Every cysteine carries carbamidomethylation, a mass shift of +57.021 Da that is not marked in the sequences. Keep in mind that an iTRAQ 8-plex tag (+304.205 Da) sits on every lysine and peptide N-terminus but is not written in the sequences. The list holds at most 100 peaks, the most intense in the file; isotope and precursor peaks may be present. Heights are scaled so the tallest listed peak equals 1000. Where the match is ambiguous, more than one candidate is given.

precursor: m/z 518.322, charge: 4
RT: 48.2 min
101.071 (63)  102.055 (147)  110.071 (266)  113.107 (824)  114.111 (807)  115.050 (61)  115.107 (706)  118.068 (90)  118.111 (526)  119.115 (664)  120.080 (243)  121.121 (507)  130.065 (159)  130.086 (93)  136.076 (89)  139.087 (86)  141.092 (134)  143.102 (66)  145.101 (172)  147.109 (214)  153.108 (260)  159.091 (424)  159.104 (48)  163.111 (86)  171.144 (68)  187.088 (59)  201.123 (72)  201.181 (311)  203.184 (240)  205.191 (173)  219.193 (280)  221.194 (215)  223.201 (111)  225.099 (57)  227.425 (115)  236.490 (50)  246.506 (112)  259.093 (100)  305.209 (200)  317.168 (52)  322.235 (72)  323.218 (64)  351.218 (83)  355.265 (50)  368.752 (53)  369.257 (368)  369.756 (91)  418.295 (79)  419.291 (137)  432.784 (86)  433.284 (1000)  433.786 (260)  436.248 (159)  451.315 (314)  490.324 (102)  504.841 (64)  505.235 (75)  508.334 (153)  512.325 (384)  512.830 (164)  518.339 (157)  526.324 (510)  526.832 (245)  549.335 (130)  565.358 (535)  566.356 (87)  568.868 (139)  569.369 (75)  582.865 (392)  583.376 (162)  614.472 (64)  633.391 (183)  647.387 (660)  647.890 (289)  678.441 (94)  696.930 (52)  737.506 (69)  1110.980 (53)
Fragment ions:
451.315	y1+ +K
508.334	y2+ +G
565.358	y3+ +G
678.441	y4+ +L
737.506	b1+ +K
369.257	b1++
433.284	b2++ +Q
526.324	b3++ +W
582.865	b4++ +L
647.387	b5++ +E
696.930	b6++ +V
490.324	y2-H2O+
115.050	GG internal
101.071	Q immonium
102.055	E immonium
159.091	W immonium
305.209	whole tag
113.107	reporter
114.111	reporter
115.107	reporter
118.111	reporter
119.115	reporter
121.121	reporter
369.756	b1++ M+1
433.786	b2++ M+1
566.356	y3+ M+1
647.890	b5++ M+1
Candidate: KQWLEVLGGK [99%]
Molecular formula: C75[13C]21H160N23[15N]3O23; Monoisotopic mass: 2069.2765 Da; Intensity explained: 60%

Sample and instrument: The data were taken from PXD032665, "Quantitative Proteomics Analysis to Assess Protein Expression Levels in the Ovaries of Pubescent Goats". Sampled organism(s): Capra hircus. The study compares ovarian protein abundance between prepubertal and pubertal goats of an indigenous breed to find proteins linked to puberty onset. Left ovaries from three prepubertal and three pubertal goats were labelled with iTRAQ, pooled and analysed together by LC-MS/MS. The sample: strain: Anhui white goat; material: ovary; itraq mix: prepubertal and pubertal ovaries. Protease: trypsin. Instrument | Q Exactive HF.